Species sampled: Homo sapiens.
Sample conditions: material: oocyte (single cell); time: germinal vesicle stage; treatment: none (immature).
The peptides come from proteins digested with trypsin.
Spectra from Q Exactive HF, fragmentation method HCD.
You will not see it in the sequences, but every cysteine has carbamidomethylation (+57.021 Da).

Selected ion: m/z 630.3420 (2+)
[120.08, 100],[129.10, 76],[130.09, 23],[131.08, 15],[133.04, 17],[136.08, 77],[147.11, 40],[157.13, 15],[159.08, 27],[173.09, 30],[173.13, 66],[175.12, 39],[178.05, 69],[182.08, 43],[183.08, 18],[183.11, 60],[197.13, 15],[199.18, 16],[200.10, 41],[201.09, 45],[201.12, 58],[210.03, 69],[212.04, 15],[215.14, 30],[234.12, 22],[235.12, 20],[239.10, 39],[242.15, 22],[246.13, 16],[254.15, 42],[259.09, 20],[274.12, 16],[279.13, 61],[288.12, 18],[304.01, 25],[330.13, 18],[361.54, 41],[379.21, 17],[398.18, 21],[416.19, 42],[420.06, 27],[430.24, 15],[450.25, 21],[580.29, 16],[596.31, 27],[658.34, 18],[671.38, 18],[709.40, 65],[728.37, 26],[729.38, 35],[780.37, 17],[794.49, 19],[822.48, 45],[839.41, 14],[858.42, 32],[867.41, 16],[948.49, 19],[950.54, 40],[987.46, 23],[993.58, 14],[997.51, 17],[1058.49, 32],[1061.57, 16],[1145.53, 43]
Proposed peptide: LRNPDLIQAGY (prob. 99%)
Mods: none; Intensity explained: 18%; Source protein: NACHT, LRR and PYD domains-containing protein 2 (NLRP2, Q9NX02); Precursor neutral mass: 1258.669 Da
Interpreted peaks: 136.08 = immonium Y, 182.08 = y1, 239.10 = y2, 596.31 = b5, 709.40 = b6, 794.49 = a7, 822.48 = b7, 950.54 = b8, 1061.57 = b10-17